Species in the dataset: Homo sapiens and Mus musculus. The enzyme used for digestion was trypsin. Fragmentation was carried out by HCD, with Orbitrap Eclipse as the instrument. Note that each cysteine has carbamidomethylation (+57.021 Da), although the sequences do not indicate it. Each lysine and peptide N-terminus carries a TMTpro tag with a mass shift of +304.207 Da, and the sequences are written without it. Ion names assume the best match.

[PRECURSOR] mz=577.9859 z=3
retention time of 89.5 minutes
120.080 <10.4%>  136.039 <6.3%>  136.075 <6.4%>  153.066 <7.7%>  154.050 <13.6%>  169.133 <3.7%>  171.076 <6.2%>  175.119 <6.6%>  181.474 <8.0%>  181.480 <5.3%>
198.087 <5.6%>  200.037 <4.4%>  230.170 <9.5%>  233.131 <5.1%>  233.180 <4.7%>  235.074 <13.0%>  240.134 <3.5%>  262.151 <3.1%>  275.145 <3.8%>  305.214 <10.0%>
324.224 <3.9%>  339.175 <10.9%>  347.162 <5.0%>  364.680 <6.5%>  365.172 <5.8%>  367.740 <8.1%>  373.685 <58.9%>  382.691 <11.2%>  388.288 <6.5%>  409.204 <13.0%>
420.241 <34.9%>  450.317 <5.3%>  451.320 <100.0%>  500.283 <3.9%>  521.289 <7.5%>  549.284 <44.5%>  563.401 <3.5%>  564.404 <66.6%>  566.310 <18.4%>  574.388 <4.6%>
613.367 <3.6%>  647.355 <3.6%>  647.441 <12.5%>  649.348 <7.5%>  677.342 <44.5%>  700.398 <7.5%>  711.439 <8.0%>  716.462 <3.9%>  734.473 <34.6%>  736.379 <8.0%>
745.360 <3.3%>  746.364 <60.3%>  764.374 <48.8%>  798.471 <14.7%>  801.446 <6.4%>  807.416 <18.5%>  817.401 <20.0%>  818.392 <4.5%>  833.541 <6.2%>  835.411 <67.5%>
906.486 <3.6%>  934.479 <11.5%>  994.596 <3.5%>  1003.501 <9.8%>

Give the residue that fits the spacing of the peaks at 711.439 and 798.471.
The peaks are 87.032 apart, matching serine (S) with residue mass 87.032.

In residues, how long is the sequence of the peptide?
The peptide has 10 residues.

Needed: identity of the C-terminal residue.
K (lysine).

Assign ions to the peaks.
y1+ +K (451.320), y2+ +L (564.404), y3+ +M(ox) (711.439), y4+ +S (798.471), b1+ +D (420.241), b2+ +E (549.284), b3+ +Q (677.342), b4+ +S (764.374), b5+ +A (835.411), b6+ +V (934.479), y3-CH4SO+ (647.441), y4-CH4SO+ (734.473), y5-CH4SO+ (833.541), b4-H2O+ (746.364), b5-H2O+ (817.401), b5-NH3+ (818.392), b7-H2O+ (1003.501), a2+ (521.289), a3+ (649.348), a4+ (736.379), a5+ (807.416), a6+ (906.486), internal SM(ox) (235.074), whole tag (305.214)

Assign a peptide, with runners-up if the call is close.
#1 DEQSAVSM(ox)LK [99%]

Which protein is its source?
Spectrin beta chain, non-erythrocytic 1 (SPTBN1, Q01082, Homo sapiens), residues 1623 to 1632 (not unique: other genes encoding it, 1).